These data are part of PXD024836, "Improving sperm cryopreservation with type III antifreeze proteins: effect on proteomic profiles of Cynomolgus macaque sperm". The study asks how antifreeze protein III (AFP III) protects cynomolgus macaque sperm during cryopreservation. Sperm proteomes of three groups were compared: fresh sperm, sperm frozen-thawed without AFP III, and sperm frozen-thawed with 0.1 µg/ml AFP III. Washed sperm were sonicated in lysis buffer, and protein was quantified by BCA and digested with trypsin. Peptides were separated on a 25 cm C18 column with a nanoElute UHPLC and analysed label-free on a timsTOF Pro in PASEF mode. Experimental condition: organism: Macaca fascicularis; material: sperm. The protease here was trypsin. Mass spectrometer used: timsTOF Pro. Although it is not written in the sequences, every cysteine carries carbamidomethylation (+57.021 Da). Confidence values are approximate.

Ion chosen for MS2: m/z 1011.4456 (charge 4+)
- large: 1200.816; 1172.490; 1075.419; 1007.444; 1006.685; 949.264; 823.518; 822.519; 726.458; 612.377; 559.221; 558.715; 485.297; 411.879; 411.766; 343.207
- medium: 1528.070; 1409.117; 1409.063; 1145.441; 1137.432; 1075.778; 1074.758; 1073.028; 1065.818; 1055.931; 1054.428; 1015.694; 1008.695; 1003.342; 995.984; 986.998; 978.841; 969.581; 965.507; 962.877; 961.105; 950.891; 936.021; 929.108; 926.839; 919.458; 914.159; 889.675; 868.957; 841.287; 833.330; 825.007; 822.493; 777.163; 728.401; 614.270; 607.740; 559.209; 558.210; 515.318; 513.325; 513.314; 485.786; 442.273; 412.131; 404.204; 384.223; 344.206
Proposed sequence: HCHCSASYLPPDCSVQSDTSPGGSIDSGNFPLVAVPAR - 90%
Chemical formula: C170H260N50O59S3; Explained intensity: 26%; Bonds covered: 11 of 37; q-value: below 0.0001; Neutral mass: 4041.753 Da
Ion assignments:
  485.297 y9++
  411.766 y8++
  612.377 y6
  822.519 y8
  558.715 b9++
  343.207 y3
  442.273 y4
  1145.441 b20++
  1003.342 b8
  868.957 y18-NH3++
  558.210 b14+++
  969.581 y9
  513.314 y5
  728.401 y14++